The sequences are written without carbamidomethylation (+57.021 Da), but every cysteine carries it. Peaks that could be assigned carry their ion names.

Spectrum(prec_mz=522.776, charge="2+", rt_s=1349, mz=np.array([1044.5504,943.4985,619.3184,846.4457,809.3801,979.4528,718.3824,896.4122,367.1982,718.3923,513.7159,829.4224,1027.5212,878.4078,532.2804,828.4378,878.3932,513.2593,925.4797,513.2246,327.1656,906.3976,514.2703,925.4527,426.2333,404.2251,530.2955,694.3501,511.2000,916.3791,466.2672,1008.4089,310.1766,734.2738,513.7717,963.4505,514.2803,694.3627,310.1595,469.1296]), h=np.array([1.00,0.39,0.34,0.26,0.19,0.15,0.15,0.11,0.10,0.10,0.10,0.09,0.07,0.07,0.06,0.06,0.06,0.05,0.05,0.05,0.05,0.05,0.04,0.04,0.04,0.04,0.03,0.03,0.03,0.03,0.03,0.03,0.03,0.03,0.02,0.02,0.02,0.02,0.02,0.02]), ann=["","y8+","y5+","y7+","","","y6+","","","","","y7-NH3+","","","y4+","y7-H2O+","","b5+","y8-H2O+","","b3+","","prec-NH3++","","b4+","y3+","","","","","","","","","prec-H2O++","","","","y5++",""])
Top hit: TPQVSQQTR
Confidence: very strong
Also possible: none
Calculated monoisotopic mass: 1043.5360 Da
Explained intensity: 41%
Precursor neutral mass: 1043.537 Da
Residues whose order the peaks leave open: Q7-R9
Likely co-fragmented peptide: M[Oxidation]SDNNVGYK, 2+, precursor 522.23. Ions: y2+ 310.1766, y3+ 367.1982, y4+ 466.2672, y6+ 694.3501, b7+ 734.2738, y7+ 809.3801, y8+ 896.4122

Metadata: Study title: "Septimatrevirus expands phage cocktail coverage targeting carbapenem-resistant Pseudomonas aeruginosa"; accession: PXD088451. The proteins were cleaved with trypsin. For these measurements the instrument was timsTOF HT.